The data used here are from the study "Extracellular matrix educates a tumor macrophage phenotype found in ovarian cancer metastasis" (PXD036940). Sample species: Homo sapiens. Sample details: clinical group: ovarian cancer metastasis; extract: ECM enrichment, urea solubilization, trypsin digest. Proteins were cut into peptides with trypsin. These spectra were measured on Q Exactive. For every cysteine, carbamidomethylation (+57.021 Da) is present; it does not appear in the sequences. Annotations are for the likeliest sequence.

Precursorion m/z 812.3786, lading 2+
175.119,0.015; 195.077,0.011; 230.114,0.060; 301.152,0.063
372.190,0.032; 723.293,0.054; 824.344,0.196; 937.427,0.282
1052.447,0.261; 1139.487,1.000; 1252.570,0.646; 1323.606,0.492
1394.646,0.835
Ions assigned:
ion	m/z
y1+ +R	175.119
y5+	723.293
y6+ +T	824.344
y7+ +L	937.427
y8+ +N(+0.98)	1052.447
y9+ +S	1139.487
y10+ +L	1252.570
y11+ +A	1323.606
y12+ +A	1394.646
b2+ +TQ	230.114
b3+ +A	301.152
b4+ +A	372.190
Putative IDs: {"TQAALSN(+0.98)LTCCIDR": 0.99}
Theoretical neutral mass: 1622.7392 Da | Error: +2.1 ppm | Intensity explained: 100% | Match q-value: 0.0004 | Protein match: Multimerin-1 (MMRN1, Q13201) | Location: 975-988